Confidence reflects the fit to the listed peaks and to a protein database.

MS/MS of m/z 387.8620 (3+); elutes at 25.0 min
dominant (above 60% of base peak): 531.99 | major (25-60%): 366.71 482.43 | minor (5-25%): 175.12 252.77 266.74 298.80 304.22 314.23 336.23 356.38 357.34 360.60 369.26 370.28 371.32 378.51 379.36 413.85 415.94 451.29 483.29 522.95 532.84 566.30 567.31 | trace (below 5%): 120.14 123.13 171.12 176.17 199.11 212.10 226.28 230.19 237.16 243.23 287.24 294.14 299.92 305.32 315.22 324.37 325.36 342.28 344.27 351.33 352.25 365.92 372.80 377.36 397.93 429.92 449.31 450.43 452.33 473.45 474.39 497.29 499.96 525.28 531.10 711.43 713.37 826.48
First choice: VVHIM[+15.9949]DFQ[+0.9840]R
Estimated probability: 99%
Competing matches: none close
Mass error: -0.6 ppm
Share of listed intensity explained: 52%
Backbone bonds with an ion: 8 of 8
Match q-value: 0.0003
From protein: Matrin-3 (MATR3, P43243)
Protein positions: 399-407
Assigned peaks: y1 = 175.12, y2 = 304.22, y3 = 451.29, y4 = 566.30, y5 = 713.37, y6 = 826.48, y6^2 = 413.85, y7^2 = 482.43, y8^2 = 531.99, b2 = 199.11, b3 = 336.23, b4 = 449.31, b5^2 = 298.80, b6 = 711.43, b6^2 = 356.38, b7^2 = 429.92, y8-18^2 = 522.95, a2 = 171.12, imm. F = 120.14, y3 M+1 = 452.33, y4 M+1 = 567.31

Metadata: Species: Homo sapiens. The sample: strain: HEK293T; material: cells; treatment: bait: MALAT1-targeting guide RNA; method: CARPID proximity labelling, LC-MS/MS. The peptides come from proteins digested with trypsin. Fragments were measured at unit resolution, so match them within 0.5 m/z.